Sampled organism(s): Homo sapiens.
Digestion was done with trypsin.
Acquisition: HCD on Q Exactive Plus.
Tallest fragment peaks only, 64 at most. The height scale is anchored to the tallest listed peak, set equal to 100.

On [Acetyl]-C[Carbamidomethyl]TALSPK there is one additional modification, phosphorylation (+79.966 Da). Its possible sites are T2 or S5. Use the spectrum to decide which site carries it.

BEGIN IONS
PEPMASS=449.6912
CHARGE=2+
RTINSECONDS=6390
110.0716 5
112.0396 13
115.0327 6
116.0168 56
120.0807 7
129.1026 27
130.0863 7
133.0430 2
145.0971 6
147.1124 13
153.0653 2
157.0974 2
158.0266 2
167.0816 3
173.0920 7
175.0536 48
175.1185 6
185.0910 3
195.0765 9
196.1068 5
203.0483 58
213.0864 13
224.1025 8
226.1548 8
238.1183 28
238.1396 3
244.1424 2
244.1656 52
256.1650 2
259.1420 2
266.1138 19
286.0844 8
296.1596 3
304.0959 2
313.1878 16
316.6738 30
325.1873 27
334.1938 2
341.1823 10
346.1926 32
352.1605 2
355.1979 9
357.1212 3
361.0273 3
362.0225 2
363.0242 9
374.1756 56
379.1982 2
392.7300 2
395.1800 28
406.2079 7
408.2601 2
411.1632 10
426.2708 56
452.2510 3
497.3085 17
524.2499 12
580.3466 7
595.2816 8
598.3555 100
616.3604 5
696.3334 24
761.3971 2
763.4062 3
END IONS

S5 is the site: [Acetyl]-C[Carbamidomethyl]TALS[Phospho]PK. Putting the modification on S5 matches y3 at 411.1632, y4 at 524.2499 and y5 at 595.2816; putting it on T2 does not.

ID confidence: 99%
Marked peaks:
147.1124 → y1
244.1656 → y2
411.1632 → y3
524.2499 → y4
595.2816 → y5
696.3334 → y6
203.0483 → b1
304.0959 → b2
129.1026 → y1-H2O
130.0863 → y1-NH3
226.1548 → y2-H2O
313.1878 → y3-H3PO4
426.2708 → y4-H3PO4
497.3085 → y5-H3PO4
598.3555 → y6-H3PO4
286.0844 → b2-H2O
357.1212 → b3-H2O
175.0536 → a1
145.0971 → internal TA-CO
173.0920 → internal TA
133.0430 → imm(C(cam))